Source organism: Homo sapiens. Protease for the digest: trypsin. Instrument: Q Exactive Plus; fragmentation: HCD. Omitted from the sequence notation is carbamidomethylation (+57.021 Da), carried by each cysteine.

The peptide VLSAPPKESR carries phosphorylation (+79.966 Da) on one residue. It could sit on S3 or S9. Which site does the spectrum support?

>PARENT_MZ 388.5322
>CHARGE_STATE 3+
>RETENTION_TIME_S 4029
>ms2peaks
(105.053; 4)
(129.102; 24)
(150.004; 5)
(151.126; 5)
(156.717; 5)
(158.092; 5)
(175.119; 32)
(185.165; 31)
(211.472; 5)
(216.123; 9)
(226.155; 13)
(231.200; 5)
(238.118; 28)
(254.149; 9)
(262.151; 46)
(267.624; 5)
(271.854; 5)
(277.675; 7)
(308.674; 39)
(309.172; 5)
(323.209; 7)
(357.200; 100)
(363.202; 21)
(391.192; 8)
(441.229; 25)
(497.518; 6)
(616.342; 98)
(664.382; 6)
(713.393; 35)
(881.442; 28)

There is a fit between y2 at 262.151, y6(2+) at 357.200 and y5 at 616.342 and S3, and none between y2 at 262.151, y6(2+) at 357.200 and y5 at 616.342 and S9. Modification site S3, peptide VLS(ph)APPKESR.

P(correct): 0.99
Peaks accounted for: 175.119 (y1 +R), 262.151 (y2 +S), 391.192 (y3 +E), 616.342 (y5 +PK), 308.674 (y5(2+)), 713.393 (y6 +P), 357.200 (y6(2+)), 158.092 (y1-NH3), 185.165 (a2), 226.155 (internal PK), 323.209 (internal PPK)